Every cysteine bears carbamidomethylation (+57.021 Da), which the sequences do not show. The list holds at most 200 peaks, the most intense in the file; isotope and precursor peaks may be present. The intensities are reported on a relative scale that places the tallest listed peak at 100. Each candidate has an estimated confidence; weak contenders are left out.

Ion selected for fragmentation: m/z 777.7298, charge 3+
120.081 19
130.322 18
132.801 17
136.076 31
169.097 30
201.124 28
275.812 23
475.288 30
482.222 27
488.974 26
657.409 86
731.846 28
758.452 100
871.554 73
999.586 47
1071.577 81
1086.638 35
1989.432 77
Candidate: QKEDPWNSIM[Oxidation]SGALTGGILAAR (about even)
Measured neutral mass: 2330.168 Da
Assigned peaks:
m/z 120.081: b2-H2O++
m/z 657.409: y7
m/z 758.452: y8
m/z 999.586: y11
m/z 1086.638: y12

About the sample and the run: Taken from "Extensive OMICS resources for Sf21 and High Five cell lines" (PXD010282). Organisms in this study: Spodoptera frugiperda and Trichoplusia ni. The sample: strain: High Five; material: cells; extract: tryptic peptides, high pH reversed-phase prefractionated; method: MaxQuant Andromeda peak list, HCD FTMS. Peptides were generated by digestion with trypsin. Processing: isotope clusters collapsed and converted to charge 1; other peaks left as measured.